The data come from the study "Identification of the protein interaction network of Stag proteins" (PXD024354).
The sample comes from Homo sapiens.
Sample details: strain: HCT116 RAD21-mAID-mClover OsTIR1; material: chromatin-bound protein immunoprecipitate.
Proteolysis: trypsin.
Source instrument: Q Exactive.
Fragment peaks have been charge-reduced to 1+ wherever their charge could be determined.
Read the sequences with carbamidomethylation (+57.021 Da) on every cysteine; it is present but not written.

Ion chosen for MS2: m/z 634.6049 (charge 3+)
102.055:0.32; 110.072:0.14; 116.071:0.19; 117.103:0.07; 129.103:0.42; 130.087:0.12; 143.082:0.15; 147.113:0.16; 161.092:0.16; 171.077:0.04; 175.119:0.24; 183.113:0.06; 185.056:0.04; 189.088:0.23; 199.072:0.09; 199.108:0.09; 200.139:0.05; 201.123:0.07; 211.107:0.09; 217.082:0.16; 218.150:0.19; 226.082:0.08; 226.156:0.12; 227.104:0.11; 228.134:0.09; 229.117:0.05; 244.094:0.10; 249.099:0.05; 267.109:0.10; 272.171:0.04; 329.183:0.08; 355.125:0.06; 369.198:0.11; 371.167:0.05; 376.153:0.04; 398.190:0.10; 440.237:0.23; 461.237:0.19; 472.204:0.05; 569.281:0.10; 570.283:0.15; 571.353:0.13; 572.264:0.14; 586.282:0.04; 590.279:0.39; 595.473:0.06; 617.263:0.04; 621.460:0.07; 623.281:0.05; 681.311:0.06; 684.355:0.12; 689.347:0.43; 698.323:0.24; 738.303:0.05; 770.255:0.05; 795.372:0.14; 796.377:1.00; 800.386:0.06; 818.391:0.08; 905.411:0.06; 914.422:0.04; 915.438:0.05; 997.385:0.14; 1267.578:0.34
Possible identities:
#1 VQEHEDSGDSEVENEAK (0.99)
Formula: C75H116N22O36
Precursor mass error: +0.3 ppm
Share of listed intensity explained: 39%
Bond coverage: 10 of 16
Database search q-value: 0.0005
Protein: U3 small nucleolar RNA-associated protein 18 homolog (UTP18, Q9Y5J1)
Position in protein: 115-131
Precursor neutral mass: 1900.793 Da
Residues whose order the peaks leave open: V1-Q2, E3-E5, S7-D9, N14-E15
Fragment annotation:
ion	m/z
imm(E)	102.055
imm(H)	110.072
y1-H2O	129.103
y1-NH3	130.087
y1	147.113
a2	200.139
y2-NH3	201.123
b2-NH3	211.107
y2	218.150
b2	228.134
a3	329.183
y4	461.237
int. EVEN	472.204
y5-H2O	572.264
y5	590.279
b5	623.281
y6	689.347
b6	738.303
y7-H2O	800.386
y7	818.391
y8	905.411
b9	997.385